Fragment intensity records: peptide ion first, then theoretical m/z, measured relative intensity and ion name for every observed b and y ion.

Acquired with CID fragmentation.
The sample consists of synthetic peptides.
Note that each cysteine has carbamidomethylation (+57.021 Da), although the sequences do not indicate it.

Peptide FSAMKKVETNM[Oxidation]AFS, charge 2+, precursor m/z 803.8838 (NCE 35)
<peaks>
	235.11 / 2.5 "b2"
	253.12 / 2.1 "y2"
	306.14 / 5.0 "b3"
	324.16 / 2.1 "y3"
	437.19 / 48.2 "b4"
	461.25 / 9.0 "b8++"
	471.19 / 8.5 "y4"
	565.28 / 7.7 "b5"
	585.23 / 10.7 "y5"
	642.31 / 16.9 "b11++"
	651.32 / 4.4 "y11++"
	677.83 / 27.1 "b12++"
	686.28 / 19.4 "y6"
	686.83 / 19.4 "y12++"
	693.38 / 13.8 "b6"
	730.35 / 9.5 "y13++"
	751.36 / 100.0 "b13++"
	792.44 / 14.4 "b7"
	815.32 / 0.9 "y7"
	914.39 / 2.5 "y8"
	921.49 / 31.5 "b8"
	1022.53 / 15.9 "b9"
	1042.49 / 12.8 "y9"
	1136.58 / 8.3 "b10"
	1170.58 / 6.3 "y10"
	1283.61 / 2.6 "b11"
	1301.62 / 2.8 "y11"
	1354.65 / 2.1 "b12"
	1372.66 / 0.8 "y12"
</peaks>

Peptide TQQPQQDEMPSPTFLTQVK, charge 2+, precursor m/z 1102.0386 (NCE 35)
<peaks>
	358.17 / 2.4 "b3"
	374.24 / 0.9 "y3"
	455.22 / 0.5 "b4"
	475.29 / 5.5 "y4"
	559.32 / 0.3 "y10++"
	583.28 / 2.0 "b5"
	588.37 / 3.9 "y5"
	689.36 / 0.4 "y12++"
	711.34 / 5.6 "b6"
	735.44 / 7.0 "y6"
	826.37 / 5.9 "b7"
	836.49 / 0.8 "y7"
	874.93 / 3.3 "y15++"
	923.46 / 100.0 "y16++"
	933.54 / 15.8 "y8"
	955.41 / 12.0 "b8"
	987.49 / 34.5 "y17++"
	1020.57 / 8.3 "y9"
	1051.51 / 4.4 "y18++"
	1086.45 / 31.8 "b9"
	1117.63 / 88.0 "y10"
	1183.50 / 1.8 "b10"
	1248.67 / 22.6 "y11"
	1270.54 / 7.8 "b11"
	1377.71 / 10.5 "y12"
	1468.64 / 2.3 "b13"
	1492.74 / 13.3 "y13"
	1615.71 / 3.8 "b14"
	1620.79 / 3.3 "y14"
	1728.79 / 4.0 "b15"
	1748.85 / 0.7 "y15"
	1829.84 / 2.4 "b16"
	1845.91 / 21.9 "y16"
	1957.90 / 2.6 "b17"
	1973.96 / 0.3 "y17"
</peaks>

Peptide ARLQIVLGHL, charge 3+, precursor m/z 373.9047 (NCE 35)
<peaks>
	132.10 / 2.6 "y1"
	135.08 / 0.1 "y2++"
	171.12 / 0.2 "b3++"
	220.14 / 6.5 "y4++"
	228.15 / 0.8 "b2"
	235.15 / 4.7 "b4++"
	269.67 / 21.9 "y5++"
	291.69 / 20.2 "b5++"
	326.18 / 33.8 "y3"
	326.21 / 33.8 "y6++"
	341.22 / 100.0 "b6++"
	341.23 / 100.0 "b3"
	397.77 / 49.1 "b7++"
	426.28 / 0.6 "b8++"
	439.27 / 82.9 "y4"
	469.29 / 12.1 "b4"
	494.81 / 3.5 "b9++"
	538.33 / 20.1 "y5"
	582.37 / 27.7 "b5"
	651.42 / 2.5 "y6"
	681.44 / 5.7 "b6"
	851.55 / 0.1 "b8"
</peaks>

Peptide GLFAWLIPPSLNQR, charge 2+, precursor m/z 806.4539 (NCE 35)
<peaks>
	303.18 / 0.7 "y2"
	318.18 / 1.6 "b3"
	389.22 / 3.7 "b4"
	406.22 / 0.7 "y7++"
	417.22 / 2.6 "y3"
	462.77 / 0.1 "y8++"
	519.31 / 0.9 "y9++"
	530.30 / 4.5 "y4"
	575.30 / 14.6 "b5"
	612.35 / 1.2 "y10++"
	617.34 / 8.3 "y5"
	647.87 / 0.8 "y11++"
	688.38 / 91.7 "b6"
	714.39 / 9.1 "y6"
	721.40 / 0.8 "y12++"
	801.47 / 2.4 "b7"
	811.44 / 100.0 "y7"
	898.52 / 5.2 "b8"
	924.53 / 44.5 "y8"
	995.57 / 0.3 "b9"
	1037.61 / 16.5 "y9"
	1082.60 / 2.1 "b10"
	1195.69 / 1.7 "b11"
	1223.69 / 4.7 "y10"
	1294.73 / 0.4 "y11"
	1309.73 / 0.5 "b12"
	1437.79 / 1.2 "b13"
</peaks>

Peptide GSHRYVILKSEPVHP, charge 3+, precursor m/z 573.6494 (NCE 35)
<peaks>
	219.61 / 0.4 "b4++"
	225.13 / 0.5 "y4++"
	253.13 / 4.6 "y2"
	282.12 / 1.1 "b3"
	301.15 / 1.7 "b5++"
	333.17 / 0.6 "y6++"
	350.68 / 12.9 "b6++"
	352.20 / 1.4 "y3"
	397.21 / 4.5 "y7++"
	407.22 / 18.3 "b7++"
	438.22 / 4.0 "b4"
	449.25 / 17.7 "y4"
	453.76 / 3.8 "y8++"
	463.76 / 22.1 "b8++"
	510.30 / 6.5 "y9++"
	527.81 / 17.4 "b9++"
	578.29 / 0.7 "y5"
	601.28 / 2.5 "b5"
	635.85 / 11.1 "b11++"
	641.36 / 1.3 "y11++"
	665.33 / 28.9 "y6"
	684.38 / 2.7 "b12++"
	700.35 / 12.3 "b6"
	719.41 / 3.2 "y12++"
	733.91 / 99.8 "b13++"
	793.42 / 21.7 "y7"
	802.44 / 100.0 "b14++"
	813.44 / 18.7 "b7"
	831.46 / 1.8 "y14++"
	906.50 / 4.8 "y8"
	926.52 / 28.7 "b8"
	1019.59 / 1.0 "y9"
	1054.62 / 1.0 "b9"
	1141.65 / 0.1 "b10"
	1270.69 / 0.2 "b11"
	1281.72 / 0.1 "y11"
</peaks>